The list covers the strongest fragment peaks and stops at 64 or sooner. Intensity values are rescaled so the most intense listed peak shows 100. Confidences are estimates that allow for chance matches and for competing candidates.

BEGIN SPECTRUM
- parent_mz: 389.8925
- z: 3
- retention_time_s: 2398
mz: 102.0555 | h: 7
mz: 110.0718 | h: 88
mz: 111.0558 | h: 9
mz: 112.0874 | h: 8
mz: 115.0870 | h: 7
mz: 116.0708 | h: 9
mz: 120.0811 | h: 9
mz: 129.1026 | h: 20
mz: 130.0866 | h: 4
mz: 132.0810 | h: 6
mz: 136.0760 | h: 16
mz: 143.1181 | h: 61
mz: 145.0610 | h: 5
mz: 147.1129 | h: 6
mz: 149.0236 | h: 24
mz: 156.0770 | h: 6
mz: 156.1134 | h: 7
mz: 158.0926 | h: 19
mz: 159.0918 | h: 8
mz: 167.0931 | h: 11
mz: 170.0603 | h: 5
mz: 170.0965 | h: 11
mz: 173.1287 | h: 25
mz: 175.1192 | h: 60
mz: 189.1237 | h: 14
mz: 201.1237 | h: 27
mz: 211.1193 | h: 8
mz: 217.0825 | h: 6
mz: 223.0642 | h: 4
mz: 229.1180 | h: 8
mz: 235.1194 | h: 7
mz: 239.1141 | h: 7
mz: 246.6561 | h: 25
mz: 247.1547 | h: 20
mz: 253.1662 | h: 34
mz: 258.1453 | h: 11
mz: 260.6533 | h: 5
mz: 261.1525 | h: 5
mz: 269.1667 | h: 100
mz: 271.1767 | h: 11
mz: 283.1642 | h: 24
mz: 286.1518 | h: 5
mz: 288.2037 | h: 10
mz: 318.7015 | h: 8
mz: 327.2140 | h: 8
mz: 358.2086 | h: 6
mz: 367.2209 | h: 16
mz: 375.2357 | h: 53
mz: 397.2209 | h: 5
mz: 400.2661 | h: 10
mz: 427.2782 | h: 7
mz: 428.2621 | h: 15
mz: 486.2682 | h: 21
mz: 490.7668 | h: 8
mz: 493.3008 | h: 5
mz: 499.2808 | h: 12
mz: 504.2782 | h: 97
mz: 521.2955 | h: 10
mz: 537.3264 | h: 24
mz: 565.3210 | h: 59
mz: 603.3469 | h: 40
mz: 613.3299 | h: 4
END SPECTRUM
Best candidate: [Carbamidomethyl]-LRTHVESLR
Probability: 90%
Alternatives: -
PTMs: carbamidomethylation on the N-terminus
Formula: C49H86N18O15
Precursor error: +3.1 ppm
Share of listed intensity explained: 62%
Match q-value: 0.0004
Organism: Equus caballus
Order not fixed by the main ion series: none
What each peak is:
E immonium: 102.0555
H immonium: 110.0718
R-NH3 immonium: 112.0874
a1: 143.1181
y1-NH3: 158.0926
int(SL-CO): 173.1287
y1: 175.1192
int(SL): 201.1237
int(TH-CO): 211.1193
int(ES): 217.0825
int(VE): 229.1180
int(TH): 239.1141
y2-NH3: 271.1767
b4 2+: 283.1642
y2: 288.2037
b2: 327.2140
y3-NH3: 358.2086
y3: 375.2357
b6 2+: 397.2209
a3: 400.2661
b3: 428.2621
y4-H2O: 486.2682
y8-NH3 2+: 490.7668
y8 2+: 499.2808
y4: 504.2782
a4: 537.3264
b4: 565.3210
y5: 603.3469

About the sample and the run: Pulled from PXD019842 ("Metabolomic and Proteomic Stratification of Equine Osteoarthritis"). The sample is from Equus caballus. Recorded for this sample: material: synovial fluid; extract: ProteoMiner depleted. The protease used was trypsin. Source instrument: Q Exactive.